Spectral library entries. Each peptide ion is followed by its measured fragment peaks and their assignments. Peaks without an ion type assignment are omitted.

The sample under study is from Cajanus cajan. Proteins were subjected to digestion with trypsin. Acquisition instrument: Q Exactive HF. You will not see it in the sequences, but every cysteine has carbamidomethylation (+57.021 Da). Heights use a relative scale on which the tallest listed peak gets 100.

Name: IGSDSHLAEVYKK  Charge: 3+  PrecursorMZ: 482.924
130.086=63 "y1-NH3";
136.076=57 "Imm-Y";
147.113=100 "y1";
171.113=23 "b2";
257.197=17 "y2-H2O";
275.208=48 "y2";
300.156=14 "int. AEV";
314.171=13 "int. LAE";
427.157=13 "int. SDSH";
438.271=35 "y3";
494.285=17 "y8++";
537.339=23 "y4";
537.801=21 "y9++";
569.268=34 "a6";
579.253=19 "b6-H2O";
595.311=44 "y10++";
597.263=68 "b6";
638.830=16 "y11++";
658.335=26 "y12-H2O++";
666.384=17 "y5";
667.340=69 "y12++";
737.419=78 "y6";
850.503=60 "y7";
987.562=13 "y8"
Confidence in the match: very strong, 99%

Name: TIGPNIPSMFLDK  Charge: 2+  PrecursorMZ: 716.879
130.087=4 "y1-NH3";
147.113=5 "y1";
155.081=6 "int. GP";
187.144=49 "a2";
197.128=2 "b2-H2O";
200.140=4 "int. NI-CO";
212.103=14 "int. PN";
215.139=9 "b2";
228.134=3 "int. NI";
229.118=2 "int. LD";
254.150=1 "b3-H2O";
262.139=4 "y2";
269.124=18 "int. GPN";
272.160=3 "b3";
298.122=5 "int. PSM-H2O";
316.132=6 "int. PSM";
325.187=6 "int. PNI";
375.224=7 "y3";
382.209=7 "int. IGPN";
463.200=7 "int. PSMF";
466.230=3 "b5-NH3";
522.292=10 "y4";
576.287=6 "int. PSMFL";
653.333=4 "y5";
691.311=15 "int. PSMFLD";
740.367=5 "y6";
819.405=4 "y7-H2O";
837.418=100 "y7";
950.503=8 "y8";
1064.540=5 "y9";
1161.601=2 "y10";
1218.618=16 "y11"
Confidence in the match: very strong, 99%

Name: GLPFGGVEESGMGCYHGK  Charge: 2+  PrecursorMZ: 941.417
204.135=15 "y2";
217.133=78 "int. PF-CO";
245.128=18 "int. PF";
268.164=10 "b3";
302.150=20 "int. PFG";
341.192=18 "y3";
359.171=42 "int. PFGG";
458.239=15 "int. PFGGV";
721.310=38 "y6";
856.364=89 "y16++";
909.372=52 "y8";
996.402=75 "y9";
1125.445=42 "y10";
1236.466=16 "y11-H2O";
1254.484=69 "y11";
1353.552=17 "y12";
1410.572=45 "y13";
1467.598=100 "y14";
1614.651=37 "y15"
Confidence in the match: very strong, 99%

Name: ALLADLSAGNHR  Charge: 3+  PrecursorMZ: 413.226
141.066=8 "int. SA-H2O";
157.134=91 "a2";
159.077=4 "int. SA";
175.119=31 "y1";
183.113=3 "int. LS-H2O";
185.129=44 "b2";
187.072=8 "int. AD";
199.181=8 "int. LL-CO";
201.123=27 "int. LS";
227.176=2 "int. LL";
229.119=8 "int. DL";
277.644=2 "y5++";
295.153=3 "y2-NH3";
300.156=32 "int. LAD";
312.178=4 "y2";
321.159=7 "y6++";
377.702=10 "y7++";
435.215=3 "y8++";
466.217=3 "y4-NH3";
470.735=4 "y9++";
483.242=37 "y4";
537.252=4 "y5-NH3";
554.280=50 "y5";
623.300=7 "y6-H2O";
624.286=11 "y6-NH3";
641.312=100 "y6";
754.395=30 "y7";
869.423=32 "y8";
940.460=15 "y9"
Confidence in the match: very strong, 99%